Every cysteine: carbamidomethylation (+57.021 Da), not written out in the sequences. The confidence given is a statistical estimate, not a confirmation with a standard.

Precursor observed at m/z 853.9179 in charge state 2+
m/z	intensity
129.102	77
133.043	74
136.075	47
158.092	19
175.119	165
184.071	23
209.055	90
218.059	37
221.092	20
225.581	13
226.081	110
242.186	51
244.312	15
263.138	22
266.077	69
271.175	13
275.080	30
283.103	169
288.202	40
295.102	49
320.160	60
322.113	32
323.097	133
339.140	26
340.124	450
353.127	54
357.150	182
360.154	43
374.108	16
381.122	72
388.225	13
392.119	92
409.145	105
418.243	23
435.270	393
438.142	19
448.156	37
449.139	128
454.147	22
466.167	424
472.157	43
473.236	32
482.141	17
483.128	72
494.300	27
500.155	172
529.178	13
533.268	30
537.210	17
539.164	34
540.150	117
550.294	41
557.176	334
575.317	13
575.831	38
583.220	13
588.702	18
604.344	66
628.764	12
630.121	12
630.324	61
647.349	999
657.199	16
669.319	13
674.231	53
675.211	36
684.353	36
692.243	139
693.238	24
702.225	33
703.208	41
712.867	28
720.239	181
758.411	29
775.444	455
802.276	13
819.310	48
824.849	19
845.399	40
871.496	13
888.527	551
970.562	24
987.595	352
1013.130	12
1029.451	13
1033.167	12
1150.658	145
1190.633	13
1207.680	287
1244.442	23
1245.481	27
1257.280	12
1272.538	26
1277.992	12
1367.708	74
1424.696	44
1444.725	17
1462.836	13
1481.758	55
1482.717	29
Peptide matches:
* (pyro)-QNGGCGYVLKPDFLR (0.99)
Modifications: cyclisation to pyroglutamate on the N-terminus
Calculated monoisotopic mass: 1705.8246 Da
Error: -2.0 ppm
Backbone bonds with an ion: 13 of 14
Protein: 1-phosphatidylinositol 4,5-bisphosphate phosphodiesterase delta-4 (PLCD4, Q9BRC7)
Position in protein: 595-609
Precursor neutral mass: 1705.821 Da
Order not shown by the fragments: Q1-N2
Identified fragments: 133.043 -> imm(C(cam)), 136.075 -> imm(Y), 158.092 -> y1-NH3, 175.119 -> y1, 209.055 -> b2-NH3, 218.059 -> internal GC, 221.092 -> internal GY, 226.081 -> b2, 242.186 -> internal LK, 263.138 -> internal YV, 266.077 -> b3-NH3, 271.175 -> y2-NH3, 275.080 -> internal GGC, 283.103 -> b3, 288.202 -> y2, 320.160 -> internal GYV, 322.113 -> b4-H2O, 323.097 -> b4-NH3, 340.124 -> b4, 360.154 -> internal PDF, 381.122 -> internal CGY, 418.243 -> y3-NH3, 435.270 -> y3, 438.142 -> internal GCGY, 472.157 -> a5, 473.236 -> internal PDFL, 482.141 -> b5-H2O, 483.128 -> b5-NH3, 494.300 -> y8²⁺, 500.155 -> b5, 529.178 -> a6, 533.268 -> y4-NH3, 539.164 -> b6-H2O, 540.150 -> b6-NH3, 550.294 -> y4, 557.176 -> b6, 575.831 -> y9²⁺, 604.344 -> y10²⁺, 630.324 -> y5-NH3, 647.349 -> y5, 684.353 -> y11²⁺, 692.243 -> a7, 702.225 -> b7-H2O, 703.208 -> b7-NH3, 712.867 -> y12²⁺, 720.239 -> b7, 758.411 -> y6-NH3, 775.444 -> y6, 802.276 -> b8-NH3, 819.310 -> b8, 845.399 -> p-NH3²⁺, 871.496 -> y7-NH3, 888.527 -> y7, 970.562 -> y8-NH3, 987.595 -> y8, 1150.658 -> y9, 1207.680 -> y10, 1367.708 -> y11, 1481.758 -> y13

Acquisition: The biological material was derived from Homo sapiens. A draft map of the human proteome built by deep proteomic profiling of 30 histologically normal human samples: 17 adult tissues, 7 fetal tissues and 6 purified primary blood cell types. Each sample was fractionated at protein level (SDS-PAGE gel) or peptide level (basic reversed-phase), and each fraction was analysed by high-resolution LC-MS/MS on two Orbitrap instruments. Experimental condition: clinical group: histologically normal; time: adult; material: retina; extract: basic reversed-phase peptide fractionation; method: basic reversed-phase fractionation, LTQ Orbitrap Elite; fraction: 19. Protease for the digest: trypsin. The data were collected using HCD fragmentation.